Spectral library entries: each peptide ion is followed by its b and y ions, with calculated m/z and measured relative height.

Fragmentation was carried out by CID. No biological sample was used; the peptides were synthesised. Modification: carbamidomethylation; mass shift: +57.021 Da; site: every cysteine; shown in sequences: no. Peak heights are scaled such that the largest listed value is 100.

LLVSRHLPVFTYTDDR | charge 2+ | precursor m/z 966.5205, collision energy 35
[290.146, 23] <y2>
[405.173, 1] <y3>
[506.221, 2] <y4>
[508.324, 2] <b9(2+)>
[569.377, 15] <b5>
[669.284, 4] <y5>
[706.436, 7] <b6>
[760.386, 4] <y12(2+)>
[764.438, 1] <b13(2+)>
[770.332, 6] <y6>
[803.902, 6] <y13(2+)>
[819.520, 30] <b7>
[821.951, 4] <b14(2+)>
[853.436, 3] <y14(2+)>
[879.465, 3] <b15(2+)>
[916.573, 2] <b8>
[917.400, 7] <y7>
[1015.641, 7] <b9>
[1016.468, 6] <y8>
[1113.521, 56] <y9>
[1162.709, 9] <b10>
[1226.605, 14] <y10>
[1263.757, 2] <b11>
[1363.664, 42] <y11>
[1426.821, 3] <b12>
[1527.868, 2] <b13>
[1642.895, 100] <b14>
[1757.922, 61] <b15>

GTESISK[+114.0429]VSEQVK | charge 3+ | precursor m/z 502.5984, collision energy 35
[147.113, 2] <y1>
[159.076, 7] <b2>
[246.181, 3] <y2>
[288.119, 3] <b3>
[295.661, 7] <y5(2+)>
[345.195, 9] <y6(2+)>
[374.240, 6] <y3>
[375.151, 5] <b4>
[409.206, 8] <b7(2+)>
[458.740, 28] <b8(2+)>
[466.264, 18] <y7(2+)>
[488.235, 13] <b5>
[509.780, 22] <y8(2+)>
[566.778, 18] <b10(2+)>
[575.267, 5] <b6>
[590.314, 90] <y5>
[609.838, 64] <y10(2+)>
[630.807, 5] <b11(2+)>
[674.359, 100] <y11(2+)>
[680.341, 5] <b12(2+)>
[689.383, 30] <y6>
[817.405, 5] <b7>
[916.473, 3] <b8>

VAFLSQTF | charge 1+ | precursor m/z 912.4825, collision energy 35
[318.181, 3] <b3>
[395.193, 7] <y3>
[431.265, 9] <b4>
[482.225, 8] <y4>
[518.297, 5] <b5>
[595.309, 10] <y5>
[646.356, 56] <b6>
[742.377, 29] <y6>
[747.404, 100] <b7>
[813.414, 1] <y7>

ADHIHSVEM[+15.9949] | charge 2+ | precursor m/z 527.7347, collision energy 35
[166.053, 47] <y1>
[187.071, 3] <b2>
[295.096, 59] <y2>
[309.631, 1] <y5(2+)>
[324.130, 18] <b3>
[331.156, 2] <b6(2+)>
[380.690, 6] <b7(2+)>
[394.164, 10] <y3>
[434.703, 85] <y7(2+)>
[437.214, 24] <b4>
[445.212, 56] <b8(2+)>
[481.196, 50] <y4>
[492.216, 12] <y8(2+)>
[574.273, 47] <b5>
[618.255, 30] <y5>
[661.305, 16] <b6>
[731.339, 18] <y6>
[760.374, 57] <b7>
[868.398, 3] <y7>
[889.416, 100] <b8>

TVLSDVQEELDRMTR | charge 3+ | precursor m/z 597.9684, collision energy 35
[201.123, 7] <b2>
[314.207, 1] <b3>
[525.256, 1] <y8(2+)>
[589.285, 1] <y9(2+)>
[638.819, 1] <y10(2+)>
[696.333, 3] <y11(2+)>
[739.849, 20] <y12(2+)>
[796.391, 100] <y13(2+)>

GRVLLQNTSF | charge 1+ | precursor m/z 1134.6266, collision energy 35
[426.282, 6] <b4>
[539.366, 29] <b5>
[596.267, 18] <y5>
[667.425, 41] <b6>
[709.352, 12] <y6>
[781.468, 35] <b7>
[822.436, 12] <y7>
[882.516, 47] <b8>
[969.548, 100] <b9>
[1077.605, 12] <y9>

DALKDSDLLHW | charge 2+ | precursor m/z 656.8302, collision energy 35
[205.097, 5] <y1>
[272.142, 2] <b5(2+)>
[300.155, 7] <b3>
[342.156, 54] <y2>
[428.250, 6] <b4>
[429.714, 2] <b8(2+)>
[455.240, 9] <y3>
[486.256, 1] <b9(2+)>
[507.256, 26] <y8(2+)>
[543.277, 18] <b5>
[554.785, 100] <b10(2+)>
[563.798, 69] <y9(2+)>
[568.324, 34] <y4>
[599.317, 46] <y10(2+)>
[630.309, 7] <b6>
[683.351, 6] <y5>
[745.336, 39] <b7>
[770.383, 22] <y6>
[858.420, 12] <b8>
[885.410, 68] <y7>
[971.504, 85] <b9>
[1013.505, 26] <y8>
[1108.563, 11] <b10>
[1126.589, 4] <y9>